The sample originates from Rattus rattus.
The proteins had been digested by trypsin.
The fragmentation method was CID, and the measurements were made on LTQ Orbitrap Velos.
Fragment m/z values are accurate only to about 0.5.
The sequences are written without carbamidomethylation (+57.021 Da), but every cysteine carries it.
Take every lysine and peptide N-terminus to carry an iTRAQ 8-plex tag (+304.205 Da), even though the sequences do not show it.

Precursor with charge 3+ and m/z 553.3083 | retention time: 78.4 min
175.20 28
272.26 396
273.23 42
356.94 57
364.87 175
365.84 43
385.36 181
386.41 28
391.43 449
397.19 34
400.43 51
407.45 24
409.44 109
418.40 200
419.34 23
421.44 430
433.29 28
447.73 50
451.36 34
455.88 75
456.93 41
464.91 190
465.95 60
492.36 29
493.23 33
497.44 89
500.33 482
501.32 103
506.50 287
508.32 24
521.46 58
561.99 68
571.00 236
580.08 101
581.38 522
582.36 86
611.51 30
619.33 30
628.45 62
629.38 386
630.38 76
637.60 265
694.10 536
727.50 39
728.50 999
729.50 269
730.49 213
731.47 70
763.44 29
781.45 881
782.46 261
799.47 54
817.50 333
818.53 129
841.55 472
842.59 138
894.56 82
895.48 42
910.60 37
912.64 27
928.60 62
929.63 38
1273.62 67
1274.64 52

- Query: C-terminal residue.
  Arginine, written R.

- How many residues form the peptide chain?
  11 residues in total.

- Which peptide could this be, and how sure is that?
  1. LYFLSTEDLPR | confident, 99%

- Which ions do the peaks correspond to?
  * 175.20 = y1
* 272.26 = y2
* 364.87 = b3^2
* 385.36 = y3
* 386.41 = y3 13C
* 409.44 = y7^2
* 418.40 = b1
* 419.34 = b1 13C
* 421.44 = b4^2
* 455.88 = b5-18^2
* 464.91 = b5^2
* 500.33 = y4
* 501.32 = y4 13C
* 506.50 = b6-18^2
* 571.00 = b7-18^2
* 580.08 = b7^2
* 581.38 = b2
* 582.36 = b2 13C
* 628.45 = b8-18^2
* 629.38 = y5
* 630.38 = y5 13C
* 637.60 = b8^2
* 694.10 = b9^2
* 728.50 = b3
* 729.50 = b3 13C
* 799.47 = y7-18
* 817.50 = y7
* 818.53 = y7 13C
* 841.55 = b4
* 842.59 = b4 13C
* 910.60 = b5-18
* 928.60 = b5
* 929.63 = b5 13C
* 1273.62 = b8
* 1274.64 = b8 13C

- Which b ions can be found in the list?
  b1, b2, b3, b4, b5, b7, b8 and b9.

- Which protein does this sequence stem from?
  A-type potassium channel modulatory protein DPP6 (Dpp6, P46101, Rattus norvegicus), residues 494 to 504.

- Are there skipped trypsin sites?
  No missed sites.